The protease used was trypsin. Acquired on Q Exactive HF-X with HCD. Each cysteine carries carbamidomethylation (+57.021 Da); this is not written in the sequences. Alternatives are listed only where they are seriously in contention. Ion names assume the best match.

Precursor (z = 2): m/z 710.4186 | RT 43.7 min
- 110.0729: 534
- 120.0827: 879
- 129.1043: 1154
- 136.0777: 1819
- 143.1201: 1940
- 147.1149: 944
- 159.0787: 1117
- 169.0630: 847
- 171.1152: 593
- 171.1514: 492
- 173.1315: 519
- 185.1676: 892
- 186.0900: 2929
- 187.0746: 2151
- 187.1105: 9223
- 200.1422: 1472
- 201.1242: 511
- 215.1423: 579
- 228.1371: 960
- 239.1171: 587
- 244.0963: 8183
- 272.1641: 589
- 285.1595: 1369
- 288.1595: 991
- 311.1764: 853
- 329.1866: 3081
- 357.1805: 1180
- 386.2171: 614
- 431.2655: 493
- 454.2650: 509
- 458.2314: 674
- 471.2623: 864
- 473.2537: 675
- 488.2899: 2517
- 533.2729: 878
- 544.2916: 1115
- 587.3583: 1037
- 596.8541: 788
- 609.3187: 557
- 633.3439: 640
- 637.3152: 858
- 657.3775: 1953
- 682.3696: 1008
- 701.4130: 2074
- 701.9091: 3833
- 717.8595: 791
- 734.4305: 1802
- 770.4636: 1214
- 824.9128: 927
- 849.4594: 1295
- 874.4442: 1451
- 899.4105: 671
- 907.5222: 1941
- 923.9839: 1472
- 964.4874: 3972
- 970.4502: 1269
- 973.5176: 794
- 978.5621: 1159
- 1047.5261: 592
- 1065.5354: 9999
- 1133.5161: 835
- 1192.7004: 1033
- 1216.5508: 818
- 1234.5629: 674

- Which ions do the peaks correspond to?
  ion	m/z
y3	386.2171
y4	473.2537
y5	544.2916
y6	657.3775
y7	770.4636
y8	907.5222
y8++	454.2650
y9	978.5621
y11	1192.7004
y11++	596.8541
b2	228.1371
b3	329.1866
b3-H2O	311.1764
b6-NH3	633.3439
a2	200.1422
parent-H2O++	701.4130
parent-NH3++	701.9091
internal IAS	272.1641
H immonium	110.0729

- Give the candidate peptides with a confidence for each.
  * QVTLAHIIASPNR (prob. 99%)

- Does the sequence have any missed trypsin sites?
  The peptide contains none.

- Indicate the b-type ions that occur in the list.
  b2 and b3.

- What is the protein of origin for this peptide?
  BMC domain-containing protein (eutS, A0A1D2KX41, Brochothrix thermosphacta), residues 18 to 30.

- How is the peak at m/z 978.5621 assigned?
  Assignment for m/z 978.5621: y9, i.e. the last 9 residues (AHIIASPNR), charge 1+.